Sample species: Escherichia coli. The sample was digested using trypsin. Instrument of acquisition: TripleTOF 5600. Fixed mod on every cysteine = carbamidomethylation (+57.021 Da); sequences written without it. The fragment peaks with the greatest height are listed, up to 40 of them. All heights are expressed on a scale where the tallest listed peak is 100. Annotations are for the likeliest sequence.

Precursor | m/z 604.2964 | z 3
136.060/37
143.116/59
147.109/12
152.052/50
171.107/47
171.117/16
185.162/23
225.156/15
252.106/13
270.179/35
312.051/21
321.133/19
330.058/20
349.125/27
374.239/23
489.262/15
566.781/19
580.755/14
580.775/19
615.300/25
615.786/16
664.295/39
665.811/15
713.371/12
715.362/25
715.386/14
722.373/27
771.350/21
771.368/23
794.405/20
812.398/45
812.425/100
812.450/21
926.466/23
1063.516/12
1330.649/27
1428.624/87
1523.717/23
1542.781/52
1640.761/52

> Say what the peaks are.
y4 = 374.239; y5 = 489.262; y7 = 715.362; y8 = 812.425; y9 = 926.466; y10 = 1063.516; y12++ = 664.295; y13 = 1428.624; y14++ = 771.350; y15 = 1640.761; b3 = 270.179; y8-H2O = 794.405; y11-H3PO4++ = 566.781; y12-H3PO4++ = 615.300; y13-H3PO4 = 1330.649; y13-H3PO4++ = 665.811; y14-H2O = 1523.717; y14-H3PO4++ = 722.373; y15-H3PO4 = 1542.781; a2 = 143.116

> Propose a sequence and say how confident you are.
GIVITPS[+79.9663]HNPPEDGGIK
Match confidence: 0.99

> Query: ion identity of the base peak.
Peak at m/z 812.425, assigned y8: the last 8 residues (PPEDGGIK), charge 1+.